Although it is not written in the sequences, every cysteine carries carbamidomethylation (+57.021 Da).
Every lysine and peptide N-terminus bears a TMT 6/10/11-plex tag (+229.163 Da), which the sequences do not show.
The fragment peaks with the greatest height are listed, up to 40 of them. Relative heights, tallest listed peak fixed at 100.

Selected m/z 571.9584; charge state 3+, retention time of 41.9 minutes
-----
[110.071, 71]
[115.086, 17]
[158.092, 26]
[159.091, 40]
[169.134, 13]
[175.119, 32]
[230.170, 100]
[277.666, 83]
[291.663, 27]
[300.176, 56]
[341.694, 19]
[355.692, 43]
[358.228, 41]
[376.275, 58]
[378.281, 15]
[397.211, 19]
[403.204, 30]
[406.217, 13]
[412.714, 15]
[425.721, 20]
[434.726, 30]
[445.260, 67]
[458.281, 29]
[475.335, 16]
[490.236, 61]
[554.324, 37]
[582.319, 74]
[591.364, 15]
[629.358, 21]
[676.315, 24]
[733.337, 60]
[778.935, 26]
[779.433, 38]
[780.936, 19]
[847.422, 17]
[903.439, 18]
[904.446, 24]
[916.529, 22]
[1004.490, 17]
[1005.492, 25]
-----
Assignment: QSHQTGLGWSGGGGR
Probability: 99%
Calculated monoisotopic mass: 1712.8546 Da | Precursor error: -0.7 ppm | Share of listed intensity explained: 62% | Backbone bonds with an ion: 11 of 14 | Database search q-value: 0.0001
Peaks accounted for:
-----
[110.071, 71] imm(H)
[115.086, 17] n/a
[158.092, 26] y1-17
[159.091, 40] imm(W)
[169.134, 13] n/a
[175.119, 32] y1
[230.170, 100] cleaved tag
[277.666, 83] n/a
[291.663, 27] b3^2
[300.176, 56] n/a
[341.694, 19] n/a
[355.692, 43] b4^2
[358.228, 41] b1
[376.275, 58] n/a
[378.281, 15] n/a
[397.211, 19] b5-18^2
[403.204, 30] y5
[406.217, 13] b5^2
[412.714, 15] n/a
[425.721, 20] b6-18^2
[434.726, 30] b6^2
[445.260, 67] b2
[458.281, 29] n/a
[475.335, 16] n/a
[490.236, 61] y6
[554.324, 37] a3
[582.319, 74] b3
[591.364, 15] n/a
[629.358, 21] n/a
[676.315, 24] y7
[733.337, 60] y8
[778.935, 26] n/a
[779.433, 38] n/a
[780.936, 19] n/a
[847.422, 17] n/a
[903.439, 18] y10
[904.446, 24] n/a
[916.529, 22] n/a
[1004.490, 17] y11
[1005.492, 25] n/a
-----

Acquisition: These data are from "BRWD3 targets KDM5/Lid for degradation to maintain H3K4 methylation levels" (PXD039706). The sample comes from Drosophila melanogaster. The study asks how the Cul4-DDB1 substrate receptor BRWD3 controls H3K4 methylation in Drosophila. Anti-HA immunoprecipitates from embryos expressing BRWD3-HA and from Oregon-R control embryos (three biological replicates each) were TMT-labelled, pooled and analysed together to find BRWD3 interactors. Sample conditions: material: embryos; time: 18-24 h after egg laying; extract: anti-HA immunoprecipitation; mixed conditions: BRWD3-HA IP and Oregon-R control IP, 3 replicates each. The protease used was trypsin. Mass spectrometer: Orbitrap Fusion. Fragmentation method: HCD.